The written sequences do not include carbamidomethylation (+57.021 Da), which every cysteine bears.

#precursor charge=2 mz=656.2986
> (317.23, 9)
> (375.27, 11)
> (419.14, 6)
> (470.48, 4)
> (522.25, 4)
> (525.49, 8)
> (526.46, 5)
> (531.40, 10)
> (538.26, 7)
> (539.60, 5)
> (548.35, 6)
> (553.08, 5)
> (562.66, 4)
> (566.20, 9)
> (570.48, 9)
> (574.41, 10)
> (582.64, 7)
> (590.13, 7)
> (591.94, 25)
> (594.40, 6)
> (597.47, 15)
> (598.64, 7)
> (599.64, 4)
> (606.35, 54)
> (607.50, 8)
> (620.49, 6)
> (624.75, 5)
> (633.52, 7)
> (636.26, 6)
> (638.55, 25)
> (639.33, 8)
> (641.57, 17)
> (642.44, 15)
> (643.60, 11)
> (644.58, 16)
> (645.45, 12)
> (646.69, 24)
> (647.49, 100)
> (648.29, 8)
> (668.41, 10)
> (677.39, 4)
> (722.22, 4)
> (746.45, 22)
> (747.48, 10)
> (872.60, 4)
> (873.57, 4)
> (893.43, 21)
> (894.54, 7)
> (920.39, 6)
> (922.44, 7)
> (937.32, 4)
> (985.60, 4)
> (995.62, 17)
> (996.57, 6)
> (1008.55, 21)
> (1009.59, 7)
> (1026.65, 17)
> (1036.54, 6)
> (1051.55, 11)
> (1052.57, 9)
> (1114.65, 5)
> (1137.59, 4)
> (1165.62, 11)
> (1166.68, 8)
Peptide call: DGMDFTNGVVEK [99%]
Mods: none
Molecular formula: C55H86N14O21S
Calculated mass: 1310.5813 Da
Precursor mass error: +1.1 ppm
Matched intensity: 40%
Bonds covered: 9 of 11
Source protein: Uncharacterized protein (KP509_22G058200, A0A8T2S7J2)
Position in protein: 157-168
Species: Ceratopteris richardii
Observed mass: 1310.583 Da
Order not shown by the fragments: D1-G2, G8-V9
Peak labels: 375.27 -> y3 | 531.40 -> y5 | 645.45 -> y6 | 746.45 -> y7 | 893.43 -> y8 | 1008.55 -> y9 | 570.48 -> y10^2+ | 419.14 -> b4 | 566.20 -> b5 | 937.32 -> b9 | 1036.54 -> b10 | 1165.62 -> b11 | 548.35 -> b5-18 | 920.39 -> b9-17 | 538.26 -> a5 | 647.49 -> p-18^2+ | 747.48 -> y7 iso1 | 894.54 -> y8 iso1 | 1009.59 -> y9 iso1 | 1166.68 -> b11 iso1

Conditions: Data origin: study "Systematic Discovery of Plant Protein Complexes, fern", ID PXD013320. The material is from Ceratopteris richardii. Sample details: run type: fraction series; material: frond extract; extract: native extract, size exclusion chromatography. Proteolytic enzyme: trypsin. What were the spectra measured on? Orbitrap Fusion. Fragment m/z values are accurate only to about 0.5.